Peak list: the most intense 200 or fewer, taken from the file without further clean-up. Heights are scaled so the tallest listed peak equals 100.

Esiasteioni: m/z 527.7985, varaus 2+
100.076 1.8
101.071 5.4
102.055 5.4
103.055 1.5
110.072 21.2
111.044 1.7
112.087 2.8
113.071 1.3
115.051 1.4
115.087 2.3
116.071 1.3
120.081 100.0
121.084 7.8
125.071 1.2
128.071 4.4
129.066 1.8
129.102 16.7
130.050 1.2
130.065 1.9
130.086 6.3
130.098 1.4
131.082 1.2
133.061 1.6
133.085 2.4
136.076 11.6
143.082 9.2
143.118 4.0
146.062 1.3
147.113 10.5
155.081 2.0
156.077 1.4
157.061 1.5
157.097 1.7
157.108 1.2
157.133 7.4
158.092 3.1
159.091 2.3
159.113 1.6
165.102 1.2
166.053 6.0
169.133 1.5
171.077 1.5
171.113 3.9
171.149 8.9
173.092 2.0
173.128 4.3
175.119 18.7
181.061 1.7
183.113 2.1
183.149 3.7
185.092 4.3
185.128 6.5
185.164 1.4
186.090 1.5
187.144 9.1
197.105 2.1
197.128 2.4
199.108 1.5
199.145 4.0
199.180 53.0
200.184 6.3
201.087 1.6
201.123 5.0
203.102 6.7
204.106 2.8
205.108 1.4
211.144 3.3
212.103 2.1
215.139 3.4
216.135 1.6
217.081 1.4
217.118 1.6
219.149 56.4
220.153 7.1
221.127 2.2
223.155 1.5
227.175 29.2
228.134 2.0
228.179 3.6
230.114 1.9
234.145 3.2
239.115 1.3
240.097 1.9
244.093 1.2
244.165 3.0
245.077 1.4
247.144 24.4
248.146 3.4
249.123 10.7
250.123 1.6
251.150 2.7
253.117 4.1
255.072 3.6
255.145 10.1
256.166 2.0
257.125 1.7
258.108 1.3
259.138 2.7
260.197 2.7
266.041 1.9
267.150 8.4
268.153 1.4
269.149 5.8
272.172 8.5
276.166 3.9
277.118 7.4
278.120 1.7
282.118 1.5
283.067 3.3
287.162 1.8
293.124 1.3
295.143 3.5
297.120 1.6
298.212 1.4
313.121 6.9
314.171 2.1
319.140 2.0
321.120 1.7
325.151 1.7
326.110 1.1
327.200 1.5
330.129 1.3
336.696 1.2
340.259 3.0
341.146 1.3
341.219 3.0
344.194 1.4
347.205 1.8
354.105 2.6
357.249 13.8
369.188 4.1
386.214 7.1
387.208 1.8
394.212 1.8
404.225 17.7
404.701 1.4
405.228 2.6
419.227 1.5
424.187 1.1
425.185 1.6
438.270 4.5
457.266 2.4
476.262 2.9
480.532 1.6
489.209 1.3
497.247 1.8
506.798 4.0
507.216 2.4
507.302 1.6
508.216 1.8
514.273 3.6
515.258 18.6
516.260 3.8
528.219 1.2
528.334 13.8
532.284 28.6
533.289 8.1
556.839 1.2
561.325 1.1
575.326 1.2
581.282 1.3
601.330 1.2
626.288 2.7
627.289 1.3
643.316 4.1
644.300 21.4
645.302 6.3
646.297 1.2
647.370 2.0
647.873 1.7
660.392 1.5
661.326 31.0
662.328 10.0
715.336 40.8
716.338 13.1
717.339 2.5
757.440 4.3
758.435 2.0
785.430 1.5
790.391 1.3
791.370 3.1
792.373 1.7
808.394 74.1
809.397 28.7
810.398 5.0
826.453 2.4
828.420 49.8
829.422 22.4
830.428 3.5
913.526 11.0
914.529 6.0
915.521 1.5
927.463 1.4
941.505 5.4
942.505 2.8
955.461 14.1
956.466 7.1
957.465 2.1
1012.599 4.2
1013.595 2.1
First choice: LLLAEENPR
Confidence in the match: secure
Mods: none
Calculated mass: 1053.5819 Da
Error: +0.6 ppm
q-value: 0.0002
From protein: Tyrosine-protein kinase Src64B (Src64B, P00528)
Location: 175-183
Labelled peaks: 175.119 -> y1 | 272.172 -> y2 | 386.214 -> y3 | 515.258 -> y4 | 644.300 -> y5 | 715.336 -> y6 | 828.420 -> y7 | 941.505 -> y8 | 227.175 -> b2 | 340.259 -> b3 | 157.108 -> y1-H2O | 158.092 -> y1-NH3 | 255.145 -> y2-NH3 | 369.188 -> y3-NH3 | 497.247 -> y4-H2O | 249.123 -> y4-H2O^2 | 626.288 -> y5-H2O | 199.180 -> a2 | 298.212 -> LLA internal | 314.171 -> LAE internal | 330.129 -> AEE internal | 341.146 -> ENP internal | 102.055 -> immonium E | 112.087 -> immonium R-NH3 | 200.184 -> a2+i | 228.179 -> b2+i | 516.260 -> y4+i | 627.289 -> y5-H2O+i | 645.302 -> y5+i | 716.338 -> y6+i | 717.339 -> y6+2i | 829.422 -> y7+i | 830.428 -> y7+2i | 942.505 -> y8+i

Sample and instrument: Taxon: Drosophila melanogaster. The digestion used trypsin. The peptide ions were fragmented by HCD; the mass spectrometer was Q Exactive.